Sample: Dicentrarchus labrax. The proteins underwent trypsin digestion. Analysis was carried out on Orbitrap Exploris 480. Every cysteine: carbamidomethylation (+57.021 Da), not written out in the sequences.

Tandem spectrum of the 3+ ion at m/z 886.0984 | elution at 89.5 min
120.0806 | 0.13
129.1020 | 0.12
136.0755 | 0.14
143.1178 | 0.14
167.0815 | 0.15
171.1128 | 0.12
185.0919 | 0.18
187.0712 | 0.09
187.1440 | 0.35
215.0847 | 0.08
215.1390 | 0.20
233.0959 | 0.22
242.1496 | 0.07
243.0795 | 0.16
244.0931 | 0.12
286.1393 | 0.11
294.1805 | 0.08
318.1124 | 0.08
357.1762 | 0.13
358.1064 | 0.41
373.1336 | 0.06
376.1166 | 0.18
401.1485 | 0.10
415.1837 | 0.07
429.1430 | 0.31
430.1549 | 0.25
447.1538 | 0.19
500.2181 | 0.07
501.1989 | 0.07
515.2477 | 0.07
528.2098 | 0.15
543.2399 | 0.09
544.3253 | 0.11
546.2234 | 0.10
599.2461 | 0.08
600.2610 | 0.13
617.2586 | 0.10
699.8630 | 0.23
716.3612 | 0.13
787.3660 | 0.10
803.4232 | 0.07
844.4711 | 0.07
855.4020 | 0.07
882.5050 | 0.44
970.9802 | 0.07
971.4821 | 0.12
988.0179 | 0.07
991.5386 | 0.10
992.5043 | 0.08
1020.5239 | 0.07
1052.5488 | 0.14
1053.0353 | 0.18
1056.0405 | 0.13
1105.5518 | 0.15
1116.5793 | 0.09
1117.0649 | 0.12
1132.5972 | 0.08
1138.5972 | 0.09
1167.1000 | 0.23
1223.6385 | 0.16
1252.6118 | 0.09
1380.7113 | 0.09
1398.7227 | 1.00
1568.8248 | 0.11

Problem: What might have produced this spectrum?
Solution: EMDAVAVNEEGIPYFFKGDHLFK
Confidence in the match: 0.99

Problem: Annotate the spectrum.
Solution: {"y11": 1398.7227, "b3-H2O": 358.1064, "b4-H2O": 429.1430, "internal NEEG": 430.1549, "y11++": 699.8630, "a2": 233.0959, "b4": 447.1538, "b3": 376.1166, "b2-H2O": 243.0795, "y19++": 1105.5518, "b5-H2O": 528.2098, "internal AV-CO": 143.1178, "imm. Y": 136.0755, "y18++": 1056.0405, "imm. F": 120.0806, "y6": 716.3612, "internal DAVA": 357.1762, "internal NE": 244.0931, "y16++ 13C": 971.4821, "internal AV": 171.1128, "y1-H2O": 129.1020, "y13": 1568.8248, "internal DAV": 286.1393, "y4": 544.3253, "b6": 617.2586, "y8": 991.5386, "b5": 546.2234, "y9": 1138.5972, "y11-H2O": 1380.7113, "internal DA": 187.0712, "y2": 294.1805, "internal MDA": 318.1124, "b6-H2O": 599.2461, "internal AVA": 242.1496, "y17++": 1020.5239, "y16++": 970.9802, "y7": 844.4711, "internal NEE": 373.1336}

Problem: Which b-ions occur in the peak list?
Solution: b3, b4, b5 and b6.

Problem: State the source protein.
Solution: Hemopexin (Wap65, A1YTM9), residues 35 to 57; the same sequence is also encoded elsewhere (other genes: 2).